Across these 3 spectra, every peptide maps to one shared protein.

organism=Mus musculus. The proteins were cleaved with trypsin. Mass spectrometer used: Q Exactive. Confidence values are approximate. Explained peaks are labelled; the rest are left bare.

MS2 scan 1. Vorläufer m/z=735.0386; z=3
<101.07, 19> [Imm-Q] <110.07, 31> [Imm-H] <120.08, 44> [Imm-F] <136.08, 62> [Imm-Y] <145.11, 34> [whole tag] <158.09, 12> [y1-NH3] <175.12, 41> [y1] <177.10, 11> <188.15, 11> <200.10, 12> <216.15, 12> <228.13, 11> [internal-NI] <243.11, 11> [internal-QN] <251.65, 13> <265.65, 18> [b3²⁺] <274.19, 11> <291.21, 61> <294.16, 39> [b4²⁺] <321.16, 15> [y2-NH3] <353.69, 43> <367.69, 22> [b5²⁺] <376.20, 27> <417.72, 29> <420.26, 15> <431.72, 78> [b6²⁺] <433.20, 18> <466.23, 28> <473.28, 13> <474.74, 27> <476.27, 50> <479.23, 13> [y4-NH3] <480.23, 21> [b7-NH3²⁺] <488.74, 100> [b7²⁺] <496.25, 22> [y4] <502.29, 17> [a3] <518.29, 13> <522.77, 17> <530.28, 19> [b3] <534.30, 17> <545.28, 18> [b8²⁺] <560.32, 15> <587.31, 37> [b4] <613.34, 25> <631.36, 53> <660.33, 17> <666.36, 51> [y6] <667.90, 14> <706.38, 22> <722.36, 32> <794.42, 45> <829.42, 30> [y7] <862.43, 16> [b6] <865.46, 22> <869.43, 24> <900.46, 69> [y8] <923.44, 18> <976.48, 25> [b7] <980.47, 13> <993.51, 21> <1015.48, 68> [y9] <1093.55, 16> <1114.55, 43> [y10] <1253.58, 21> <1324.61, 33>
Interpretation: [iTRAQ4plex]-FTHGFQNIVDAYGIGTYR - 99%

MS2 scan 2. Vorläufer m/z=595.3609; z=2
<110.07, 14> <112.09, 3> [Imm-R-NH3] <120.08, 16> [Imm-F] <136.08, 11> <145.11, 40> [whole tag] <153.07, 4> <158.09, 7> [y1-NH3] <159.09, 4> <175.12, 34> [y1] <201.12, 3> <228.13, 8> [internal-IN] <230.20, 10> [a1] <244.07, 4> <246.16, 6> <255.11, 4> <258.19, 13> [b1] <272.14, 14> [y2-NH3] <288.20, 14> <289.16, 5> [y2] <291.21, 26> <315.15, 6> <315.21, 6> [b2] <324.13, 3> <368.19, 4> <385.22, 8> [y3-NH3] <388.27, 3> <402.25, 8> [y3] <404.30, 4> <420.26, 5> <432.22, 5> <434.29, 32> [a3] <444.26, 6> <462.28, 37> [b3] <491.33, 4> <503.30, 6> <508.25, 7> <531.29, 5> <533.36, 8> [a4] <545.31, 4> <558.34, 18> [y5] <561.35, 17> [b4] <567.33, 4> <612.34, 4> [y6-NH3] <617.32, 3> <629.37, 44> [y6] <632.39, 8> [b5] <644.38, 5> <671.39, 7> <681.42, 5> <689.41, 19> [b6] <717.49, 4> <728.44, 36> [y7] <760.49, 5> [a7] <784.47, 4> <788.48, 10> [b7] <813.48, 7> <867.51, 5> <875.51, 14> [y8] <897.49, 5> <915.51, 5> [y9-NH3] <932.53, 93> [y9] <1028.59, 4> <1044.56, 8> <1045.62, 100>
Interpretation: [iTRAQ4plex]-LGFVAGVINR - 99%

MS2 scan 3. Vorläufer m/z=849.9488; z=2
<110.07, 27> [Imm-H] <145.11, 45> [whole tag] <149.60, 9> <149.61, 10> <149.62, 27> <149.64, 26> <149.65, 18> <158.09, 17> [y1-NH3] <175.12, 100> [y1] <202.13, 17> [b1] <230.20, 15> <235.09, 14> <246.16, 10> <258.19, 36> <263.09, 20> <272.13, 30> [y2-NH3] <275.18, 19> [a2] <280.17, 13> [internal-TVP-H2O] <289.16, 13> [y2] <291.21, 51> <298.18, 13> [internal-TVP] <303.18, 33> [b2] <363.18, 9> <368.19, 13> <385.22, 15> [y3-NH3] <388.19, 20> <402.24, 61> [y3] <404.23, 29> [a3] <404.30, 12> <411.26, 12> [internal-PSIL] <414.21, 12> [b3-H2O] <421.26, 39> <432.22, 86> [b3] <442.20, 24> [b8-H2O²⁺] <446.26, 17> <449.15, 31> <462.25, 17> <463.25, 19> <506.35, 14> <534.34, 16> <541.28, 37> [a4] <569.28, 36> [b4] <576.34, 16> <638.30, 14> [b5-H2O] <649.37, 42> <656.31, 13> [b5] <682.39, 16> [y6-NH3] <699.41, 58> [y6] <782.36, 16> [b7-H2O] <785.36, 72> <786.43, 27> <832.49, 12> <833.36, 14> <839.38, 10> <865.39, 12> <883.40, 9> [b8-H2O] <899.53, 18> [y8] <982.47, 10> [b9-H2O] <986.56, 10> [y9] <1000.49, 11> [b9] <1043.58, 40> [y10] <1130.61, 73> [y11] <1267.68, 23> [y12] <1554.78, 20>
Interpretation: [iTRAQ4plex]-GTEHSGSTVPSILNR - 99%

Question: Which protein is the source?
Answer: V-type proton ATPase 116 kDa subunit a 1 (Atp6v0a1, Q9Z1G4).

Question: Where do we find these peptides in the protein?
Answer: LGFVAGVINR (175-184), GTEHSGSTVPSILNR (347-361), FTHGFQNIVDAYGIGTYR (377-394).

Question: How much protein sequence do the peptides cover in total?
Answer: The covered part amounts to 43 of 839 residues (5%).